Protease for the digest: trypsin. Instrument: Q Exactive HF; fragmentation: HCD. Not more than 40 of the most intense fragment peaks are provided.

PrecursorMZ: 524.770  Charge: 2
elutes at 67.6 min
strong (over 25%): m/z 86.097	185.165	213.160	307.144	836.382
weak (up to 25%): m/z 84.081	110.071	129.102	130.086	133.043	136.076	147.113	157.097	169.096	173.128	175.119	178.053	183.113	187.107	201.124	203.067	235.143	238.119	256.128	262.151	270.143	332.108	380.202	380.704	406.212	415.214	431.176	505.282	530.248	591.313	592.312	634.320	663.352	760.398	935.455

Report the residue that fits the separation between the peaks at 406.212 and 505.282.
They sit 99.070 apart, and that matches valine (V) (residue mass 99.068).

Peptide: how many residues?
9 residues.

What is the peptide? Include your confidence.
LVSDEVVC[+57.0215]K
Confidence: near certain

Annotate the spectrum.
ion	m/z
K-NH3 immonium	84.081
L/I immonium	86.097
y(1)-H2O	129.102
y(1)-NH3	130.086
C(cam) immonium	133.043
y(1)	147.113
int(VS-H2O)	169.096
a(2)	185.165
int(VS)	187.107
int(SD)	203.067
b(2)	213.160
y(2)	307.144
int(SDE)	332.108
y(3)	406.212
int(VSDE)	431.176
y(4)	505.282
y(5)	634.320
y(7)	836.382
y(8)	935.455

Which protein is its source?
Adenylate kinase (let-754, P34346), residues 84 to 92.

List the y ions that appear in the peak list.
y1, y2, y3, y4, y5, y7 and y8.